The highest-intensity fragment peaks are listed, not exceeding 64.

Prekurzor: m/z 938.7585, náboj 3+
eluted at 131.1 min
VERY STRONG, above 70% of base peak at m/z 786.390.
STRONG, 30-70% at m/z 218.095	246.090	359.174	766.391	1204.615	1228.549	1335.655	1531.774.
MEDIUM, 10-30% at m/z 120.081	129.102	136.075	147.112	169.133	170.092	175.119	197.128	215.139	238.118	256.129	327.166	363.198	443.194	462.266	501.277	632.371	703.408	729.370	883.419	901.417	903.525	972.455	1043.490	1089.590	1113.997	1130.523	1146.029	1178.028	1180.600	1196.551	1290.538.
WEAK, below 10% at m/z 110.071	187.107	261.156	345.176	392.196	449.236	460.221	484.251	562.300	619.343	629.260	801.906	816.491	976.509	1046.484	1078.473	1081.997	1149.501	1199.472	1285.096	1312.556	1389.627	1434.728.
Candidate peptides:
1) NMITGAAQM[Oxidation]DGAILVC[Carbamidomethyl]SAADGPMPQTR with a sodium ion in place of a proton (+21.982 Da); the site is not settled | 0.90
Observed mass: 2813.254 Da
Marked peaks:
* 175.119 = y1
* 501.277 = y4
* 729.370 = y6
* 786.390 = y7
* 901.417 = y8
* 972.455 = y9
* 1043.490 = y10
* 1130.523 = y11
* 1389.627 = y13
* 1078.473 = y20 2+
* 1113.997 = y21 2+
* 1178.028 = y23 2+
* 1228.549 = y24 2+
* 1285.096 = y25 2+
* 246.090 = b2
* 359.174 = b3
* 460.221 = b4
* 1199.472 = b12
* 1312.556 = b13
* 484.251 = y4-NH3
* 1046.484 = y20-CH4SO 2+
* 1081.997 = y21-CH4SO 2+
* 1146.029 = y23-CH4SO 2+
* 1196.551 = y24-CH4SO 2+
* 443.194 = b4-NH3
* 218.095 = a2
* 197.128 = internal IT-H2O
* 215.139 = internal IT
* 327.166 = internal PQT

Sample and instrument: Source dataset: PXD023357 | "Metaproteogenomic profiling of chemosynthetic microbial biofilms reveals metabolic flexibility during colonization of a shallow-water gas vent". The sample: organism: microbial mat metagenome (Epsilon- and Gammaproteobacteria); material: filamentous microbial biofilm; setting: shallow-water marine gas vent, about 3 m depth; extract: total protein, Laemmli buffer and urea, in-gel trypsin digest; method: label-free nanoLC-MS/MS, C18, Q Exactive HF, data-dependent acquisition. Enzyme used for proteolysis: trypsin.